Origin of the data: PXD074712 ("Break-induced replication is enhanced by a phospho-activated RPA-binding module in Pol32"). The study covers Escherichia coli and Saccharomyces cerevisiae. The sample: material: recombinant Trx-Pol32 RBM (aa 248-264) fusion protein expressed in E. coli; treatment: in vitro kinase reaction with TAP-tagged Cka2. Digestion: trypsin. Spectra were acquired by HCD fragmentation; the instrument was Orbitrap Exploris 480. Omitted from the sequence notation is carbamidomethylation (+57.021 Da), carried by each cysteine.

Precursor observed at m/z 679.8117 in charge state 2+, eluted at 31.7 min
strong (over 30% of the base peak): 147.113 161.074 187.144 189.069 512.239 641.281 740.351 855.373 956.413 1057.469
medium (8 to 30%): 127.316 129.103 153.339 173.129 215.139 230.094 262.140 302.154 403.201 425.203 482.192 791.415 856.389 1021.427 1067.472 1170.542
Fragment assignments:
m/z 147.113: y1 +K
m/z 262.140: y2 +D
m/z 425.203: y3 +Y
m/z 512.239: y4 +S
m/z 641.281: y5 +E
m/z 740.351: y6 +V
m/z 855.373: y7 +D
m/z 956.413: y8 +T
m/z 1057.469: y9 +T
m/z 189.069: b2 +GM
m/z 302.154: b3 +L
m/z 403.201: b4 +T
m/z 129.103: y1-H2O
m/z 161.074: a2
m/z 187.144: int. LT-CO
m/z 215.139: int. LT
Peptide: GMLTTDVESYDK
How sure: very strong, 99%
Runners-up: none in contention
Mods: none
Chemical formula: C57H91N13O23S
Monoisotopic mass: 1357.6071 Da
Share of listed intensity explained: 82%
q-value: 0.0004
Protein's organism: Escherichia coli